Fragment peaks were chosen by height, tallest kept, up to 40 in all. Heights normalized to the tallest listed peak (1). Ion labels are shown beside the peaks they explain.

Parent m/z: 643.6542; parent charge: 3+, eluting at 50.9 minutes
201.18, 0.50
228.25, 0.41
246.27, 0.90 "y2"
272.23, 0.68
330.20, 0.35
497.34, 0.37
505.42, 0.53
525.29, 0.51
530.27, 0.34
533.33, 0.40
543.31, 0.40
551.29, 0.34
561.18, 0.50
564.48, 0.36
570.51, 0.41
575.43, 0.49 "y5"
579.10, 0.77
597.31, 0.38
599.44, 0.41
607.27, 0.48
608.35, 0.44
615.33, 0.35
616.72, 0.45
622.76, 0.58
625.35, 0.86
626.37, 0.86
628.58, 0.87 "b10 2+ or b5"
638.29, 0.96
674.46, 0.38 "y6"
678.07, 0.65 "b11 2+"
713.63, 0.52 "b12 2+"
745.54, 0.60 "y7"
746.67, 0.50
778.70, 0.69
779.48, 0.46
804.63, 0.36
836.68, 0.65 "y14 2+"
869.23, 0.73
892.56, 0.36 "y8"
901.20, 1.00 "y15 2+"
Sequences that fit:
1. KEDVRDM[Oxidation]FFAVAEEVK (prob. 99%)
Elemental formula: C85H133N21O28S
Precursor error: +3.0 ppm
Explained intensity: 29%
Bonds covered: 8 of 15
Observed mass: 1927.941 Da

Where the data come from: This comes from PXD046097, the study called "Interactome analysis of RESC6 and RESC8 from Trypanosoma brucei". Species sampled: Trypanosoma brucei. Experimental condition: strain: procyclic form 29-13; material: mitochondrial extract; extract: streptavidin pulldown of biotinylated proteins; genotype: RESC6-TurboID, RESC14 RNAi. The peptides come from proteins digested with trypsin. Fragmentation was carried out by HCD, with Orbitrap Fusion Lumos as the instrument. Fragment tolerance: 0.5 m/z.